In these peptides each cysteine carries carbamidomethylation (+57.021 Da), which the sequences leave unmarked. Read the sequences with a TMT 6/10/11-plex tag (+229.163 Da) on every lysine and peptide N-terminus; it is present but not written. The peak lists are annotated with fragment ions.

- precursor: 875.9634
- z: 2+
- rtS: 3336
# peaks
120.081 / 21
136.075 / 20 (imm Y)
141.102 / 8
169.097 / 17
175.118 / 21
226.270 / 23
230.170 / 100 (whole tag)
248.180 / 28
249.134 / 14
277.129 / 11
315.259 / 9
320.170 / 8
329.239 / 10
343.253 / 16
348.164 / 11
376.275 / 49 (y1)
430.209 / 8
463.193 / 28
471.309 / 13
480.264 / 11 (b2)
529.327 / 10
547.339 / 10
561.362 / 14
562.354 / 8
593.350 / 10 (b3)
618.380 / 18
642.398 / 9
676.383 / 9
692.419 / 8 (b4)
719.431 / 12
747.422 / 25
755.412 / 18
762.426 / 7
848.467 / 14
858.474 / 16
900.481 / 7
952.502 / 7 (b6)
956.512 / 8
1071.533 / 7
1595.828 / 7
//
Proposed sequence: YSLVMEYMEK - secure, 99%
Modified residues: only the fixed ones
Chemical formula: C74[13C]8H129N13[15N]2O22S2
Calculated monoisotopic mass: 1749.9087 Da
Precursor error: +2.0 ppm
Share of listed intensity explained: 32%
Protein match: Receptor-interacting serine/threonine-protein kinase 1 (RIPK1, Q13546)
Taxon: Homo sapiens

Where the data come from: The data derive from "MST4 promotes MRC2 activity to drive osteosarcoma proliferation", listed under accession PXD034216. The biological source of the sample is Homo sapiens. Cell pellets lysed in SDT buffer, FASP trypsin digestion, TMT 6-plex labelling, high-pH reverse-phase fractionation, nanoLC C18 separation, Orbitrap data-dependent top10 HCD acquisition in positive mode. Experimental condition: strain: SaOS-2; material: osteosarcoma cells; tmt mix: MST4 overexpression and empty vector control, three replicates each. Peptides were generated by digestion with trypsin. Measured on Orbitrap Fusion (HCD).